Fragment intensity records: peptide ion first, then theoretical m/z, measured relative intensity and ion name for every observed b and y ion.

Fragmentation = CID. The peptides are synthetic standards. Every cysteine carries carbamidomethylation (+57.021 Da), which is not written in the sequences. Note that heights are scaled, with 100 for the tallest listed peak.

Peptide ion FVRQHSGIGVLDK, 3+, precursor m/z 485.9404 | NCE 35
-----
- 147.113 ... 7% y1
- 188.116 ... 1% y3(2+)
- 247.144 ... 3% b2
- 262.140 ... 9% y2
- 266.156 ... 1% b4(2+)
- 266.160 ... 1% y5(2+)
- 322.703 ... 5% y6(2+)
- 334.685 ... 46% b5(2+)
- 375.224 ... 8% y3
- 378.201 ... 76% b6(2+)
- 394.729 ... 9% y8(2+)
- 403.245 ... 9% b3
- 406.712 ... 25% b7(2+)
- 463.254 ... 49% b8(2+)
- 463.259 ... 49% y9(2+)
- 474.292 ... 43% y4
- 491.764 ... 9% b9(2+)
- 527.288 ... 10% y10(2+)
- 531.304 ... 48% b4
- 531.314 ... 48% y5
- 541.299 ... 38% b10(2+)
- 597.841 ... 26% b11(2+)
- 605.339 ... 25% y11(2+)
- 644.398 ... 14% y6
- 655.354 ... 100% b12(2+)
- 668.363 ... 24% b5
- 701.419 ... 42% y7
- 755.395 ... 1% b6
- 788.451 ... 32% y8
- 812.416 ... 2% b7
- 925.500 ... 1% b8
- 925.510 ... 1% y9
- 1053.569 ... 1% y10
-----

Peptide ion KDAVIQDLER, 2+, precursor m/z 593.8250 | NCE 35
-----
- 175.119 ... 4% y1
- 244.129 ... 19% b2
- 304.162 ... 3% y2
- 315.166 ... 5% b3
- 330.669 ... 1% y5(2+)
- 387.211 ... 1% y6(2+)
- 414.235 ... 12% b4
- 417.246 ... 42% y3
- 442.248 ... 1% b8(2+)
- 472.264 ... 1% y8(2+)
- 506.769 ... 1% b9(2+)
- 527.319 ... 17% b5
- 529.777 ... 1% y9(2+)
- 532.273 ... 18% y4
- 655.377 ... 4% b6
- 660.331 ... 52% y5
- 770.404 ... 30% b7
- 773.415 ... 100% y6
- 872.484 ... 26% y7
- 883.488 ... 3% b8
- 943.521 ... 50% y8
- 1012.531 ... 11% b9
- 1058.548 ... 83% y9
-----

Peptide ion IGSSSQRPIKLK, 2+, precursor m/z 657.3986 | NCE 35
-----
- 258.145 ... 8% b3
- 260.197 ... 14% y2
- 345.177 ... 2% b4
- 388.292 ... 5% y3
- 407.214 ... 2% b8(2+)
- 441.798 ... 1% y7(2+)
- 485.314 ... 2% y8(2+)
- 501.376 ... 3% y4
- 527.804 ... 26% b10(2+)
- 528.830 ... 8% y9(2+)
- 560.267 ... 2% b6
- 584.346 ... 100% b11(2+)
- 598.429 ... 13% y5
- 600.857 ... 28% y11(2+)
- 716.369 ... 25% b7
- 754.530 ... 5% y6
- 813.421 ... 9% b8
- 882.588 ... 8% y7
- 926.505 ... 28% b9
- 969.620 ... 8% y8
- 1054.600 ... 55% b10
- 1056.652 ... 5% y9
- 1143.684 ... 6% y10
- 1167.684 ... 20% b11
- 1200.706 ... 2% y11
-----

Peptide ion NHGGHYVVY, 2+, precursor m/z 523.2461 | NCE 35
-----
- 182.081 ... 4% y1
- 183.580 ... 1% b4(2+)
- 252.109 ... 4% b2
- 281.150 ... 18% y2
- 309.131 ... 1% b3
- 333.641 ... 14% b6(2+)
- 340.674 ... 1% y5(2+)
- 366.152 ... 1% b4
- 369.184 ... 14% y6(2+)
- 380.218 ... 1% y3
- 383.175 ... 73% b7(2+)
- 432.709 ... 100% b8(2+)
- 466.225 ... 1% y8(2+)
- 503.211 ... 5% b5
- 543.281 ... 1% y4
- 666.274 ... 7% b6
- 680.340 ... 1% y5
- 737.362 ... 1% y6
- 765.343 ... 37% b7
- 794.383 ... 6% y7
- 864.411 ... 7% b8
- 931.442 ... 1% y8
-----

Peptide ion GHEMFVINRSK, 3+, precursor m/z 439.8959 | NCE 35
-----
- 147.113 ... 2% y1
- 195.088 ... 32% b2
- 228.089 ... 1% b4(2+)
- 234.145 ... 2% y2
- 252.648 ... 4% y4(2+)
- 301.623 ... 1% b5(2+)
- 309.190 ... 30% y5(2+)
- 324.130 ... 11% b3
- 351.157 ... 4% b6(2+)
- 358.724 ... 12% y6(2+)
- 390.246 ... 8% y3
- 432.259 ... 8% y7(2+)
- 455.171 ... 8% b4
- 464.721 ... 1% b8(2+)
- 497.779 ... 31% y8(2+)
- 504.289 ... 76% y4
- 542.771 ... 8% b9(2+)
- 562.300 ... 100% y9(2+)
- 586.287 ... 10% b10(2+)
- 602.239 ... 48% b5
- 617.373 ... 70% y5
- 630.830 ... 1% y10(2+)
- 701.308 ... 47% b6
- 716.441 ... 10% y6
- 814.392 ... 2% b7
- 863.510 ... 2% y7
- 928.435 ... 1% b8
-----

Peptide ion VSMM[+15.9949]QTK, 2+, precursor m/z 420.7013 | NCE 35
-----
- 147.113 ... 7% y1
- 187.108 ... 25% b2
- 248.160 ... 6% y2
- 262.131 ... 2% y4(2+)
- 318.148 ... 1% b3
- 327.651 ... 38% y5(2+)
- 371.167 ... 23% y6(2+)
- 376.219 ... 12% y3
- 465.184 ... 5% b4
- 523.254 ... 22% y4
- 593.242 ... 3% b5
- 654.295 ... 100% y5
- 694.290 ... 8% b6
- 741.327 ... 55% y6
-----

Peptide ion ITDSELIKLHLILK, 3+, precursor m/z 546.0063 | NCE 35
-----
- 187.144 ... 4% y3(2+)
- 215.139 ... 6% b2
- 260.197 ... 1% y2
- 312.216 ... 1% y5(2+)
- 330.166 ... 1% b3
- 368.758 ... 1% y6(2+)
- 373.281 ... 1% y3
- 417.198 ... 1% b4
- 432.805 ... 2% y7(2+)
- 450.755 ... 1% b8(2+)
- 486.365 ... 1% y4
- 489.347 ... 2% y8(2+)
- 507.298 ... 1% b9(2+)
- 545.889 ... 1% y9(2+)
- 546.241 ... 1% b5
- 575.827 ... 1% b10(2+)
- 610.410 ... 2% y10(2+)
- 623.424 ... 2% y5
- 632.369 ... 1% b11(2+)
- 653.926 ... 7% y11(2+)
- 659.325 ... 1% b6
- 688.911 ... 2% b12(2+)
- 711.440 ... 57% y12(2+)
- 736.508 ... 3% y6
- 745.453 ... 2% b13(2+)
- 761.964 ... 100% y13(2+)
- 772.409 ... 1% b7
- 864.603 ... 1% y7
- 900.504 ... 1% b8
- 977.687 ... 1% y8
- 1013.588 ... 1% b9
- 1090.771 ... 1% y9
- 1150.647 ... 1% b10
- 1263.731 ... 1% b11
- 1376.815 ... 1% b12
-----

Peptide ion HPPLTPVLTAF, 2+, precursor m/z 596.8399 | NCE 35
-----
- 235.119 ... 2% b2
- 237.123 ... 14% y2
- 322.182 ... 1% b6(2+)
- 332.172 ... 2% b3
- 338.171 ... 14% y3
- 428.258 ... 13% b8(2+)
- 445.256 ... 8% b4
- 451.255 ... 11% y4
- 478.782 ... 40% b9(2+)
- 514.300 ... 100% b10(2+)
- 546.303 ... 15% b5
- 550.324 ... 6% y5
- 643.356 ... 1% b6
- 647.376 ... 11% y6
- 742.425 ... 14% b7
- 748.424 ... 8% y7
- 855.509 ... 33% b8
- 861.508 ... 1% y8
- 956.556 ... 31% b9
- 958.561 ... 1% y9
- 1027.594 ... 18% b10
- 1055.614 ... 1% y10
-----

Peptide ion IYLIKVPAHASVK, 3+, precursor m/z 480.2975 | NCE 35
-----
- 147.113 ... 1% y1
- 246.181 ... 1% y2
- 271.158 ... 2% y5(2+)
- 277.155 ... 18% b2
- 316.213 ... 1% b5(2+)
- 333.213 ... 2% y3
- 355.203 ... 7% y7(2+)
- 365.747 ... 1% b6(2+)
- 390.239 ... 6% b3
- 404.250 ... 5% y4
- 404.737 ... 5% y8(2+)
- 414.273 ... 2% b7(2+)
- 449.792 ... 2% b8(2+)
- 468.785 ... 15% y9(2+)
- 503.323 ... 3% b4
- 518.321 ... 2% b9(2+)
- 525.327 ... 18% y10(2+)
- 541.309 ... 2% y5
- 553.840 ... 1% b10(2+)
- 581.869 ... 100% y11(2+)
- 597.356 ... 2% b11(2+)
- 612.346 ... 2% y6
- 631.418 ... 1% b5
- 646.890 ... 2% b12(2+)
- 663.401 ... 26% y12(2+)
- 709.399 ... 11% y7
- 730.486 ... 3% b6
- 808.468 ... 4% y8
- 827.539 ... 1% b7
- 898.576 ... 1% b8
- 936.562 ... 1% y9
- 1035.635 ... 1% b9
- 1049.647 ... 1% y10
-----

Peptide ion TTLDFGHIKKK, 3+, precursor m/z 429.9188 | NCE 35
-----
- 138.108 ... 1% y2(2+)
- 147.113 ... 2% y1
- 202.155 ... 1% y3(2+)
- 203.103 ... 29% b2
- 258.697 ... 1% y4(2+)
- 275.208 ... 1% y2
- 316.187 ... 1% b3
- 327.227 ... 1% y5(2+)
- 355.737 ... 3% y6(2+)
- 386.685 ... 1% b7(2+)
- 429.271 ... 1% y7(2+)
- 431.214 ... 1% b4
- 443.227 ... 1% b8(2+)
- 486.785 ... 40% y8(2+)
- 507.274 ... 1% b9(2+)
- 516.387 ... 2% y4
- 543.327 ... 100% y9(2+)
- 571.322 ... 5% b10(2+)
- 578.282 ... 1% b5
- 593.851 ... 18% y10(2+)
- 635.304 ... 1% b6
- 653.446 ... 1% y5
- 710.467 ... 1% y6
- 772.362 ... 1% b7
- 857.536 ... 1% y7
- 885.446 ... 1% b8
- 972.562 ... 1% y8
- 1013.541 ... 1% b9
-----